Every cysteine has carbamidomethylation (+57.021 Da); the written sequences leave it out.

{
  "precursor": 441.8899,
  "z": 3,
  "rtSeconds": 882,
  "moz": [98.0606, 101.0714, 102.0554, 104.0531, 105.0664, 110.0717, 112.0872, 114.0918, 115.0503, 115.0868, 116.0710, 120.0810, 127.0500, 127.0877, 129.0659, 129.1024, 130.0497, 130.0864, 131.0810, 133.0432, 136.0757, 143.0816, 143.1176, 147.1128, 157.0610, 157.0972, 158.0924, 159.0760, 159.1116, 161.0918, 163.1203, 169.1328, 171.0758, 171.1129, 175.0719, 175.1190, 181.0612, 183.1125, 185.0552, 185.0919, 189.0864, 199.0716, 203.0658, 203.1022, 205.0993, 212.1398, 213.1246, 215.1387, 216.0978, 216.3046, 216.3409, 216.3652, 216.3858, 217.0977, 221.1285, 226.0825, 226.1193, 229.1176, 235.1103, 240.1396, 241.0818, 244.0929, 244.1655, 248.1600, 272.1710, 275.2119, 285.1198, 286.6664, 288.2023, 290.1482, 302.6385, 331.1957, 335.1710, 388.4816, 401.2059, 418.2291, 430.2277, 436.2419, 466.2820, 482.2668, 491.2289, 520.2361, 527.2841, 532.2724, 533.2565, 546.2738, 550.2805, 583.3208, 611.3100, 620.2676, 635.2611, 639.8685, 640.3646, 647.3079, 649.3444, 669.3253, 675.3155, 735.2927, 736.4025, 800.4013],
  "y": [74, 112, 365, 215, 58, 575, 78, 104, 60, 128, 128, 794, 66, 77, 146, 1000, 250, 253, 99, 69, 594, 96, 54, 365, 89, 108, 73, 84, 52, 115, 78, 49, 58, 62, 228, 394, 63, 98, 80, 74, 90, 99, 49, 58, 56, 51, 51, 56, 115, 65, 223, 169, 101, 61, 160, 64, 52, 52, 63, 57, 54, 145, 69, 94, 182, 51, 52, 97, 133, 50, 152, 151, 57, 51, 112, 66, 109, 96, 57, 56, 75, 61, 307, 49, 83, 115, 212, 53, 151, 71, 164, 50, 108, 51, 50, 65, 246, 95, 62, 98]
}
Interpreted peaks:
immonium E: 102.0554
immonium M: 104.0531
immonium R-NH3: 112.0872
y2-NH3²⁺: 116.0710
y1-H2O: 129.1024
y1-NH3: 130.0864
y1: 147.1128
y2: 248.1600
y3-H2O: 331.1957
y4-H2O: 418.2291
y4: 436.2419
y5-H2O: 532.2724
y5-NH3: 533.2565
b4: 546.2738
y5: 550.2805
y6: 649.3444
b5: 675.3155
Candidate sequences: {"M(ox)RIEEVNSTTK": "99%"}
Modified residues: oxidation on M1
Monoisotopic mass: 1322.6500 Da
Mass error: -1.6 ppm
Intensity explained: 27%
Bonds covered: 6 of 10
Source protein: RuvB-like helicase (EmuJ_000851100, A0A068YF01)
Protein's organism: Echinococcus multilocularis
Measured neutral mass: 1322.648 Da

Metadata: Species sampled: Echinococcus multilocularis. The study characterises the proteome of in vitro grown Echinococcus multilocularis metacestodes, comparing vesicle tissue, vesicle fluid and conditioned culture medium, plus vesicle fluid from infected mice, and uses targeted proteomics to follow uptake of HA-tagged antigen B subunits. Recorded for this sample: material: metacestode vesicle tissue; method: nanoLC C18, Q Exactive, data-dependent label-free. Digested with trypsin. Which fragmentation method? HCD.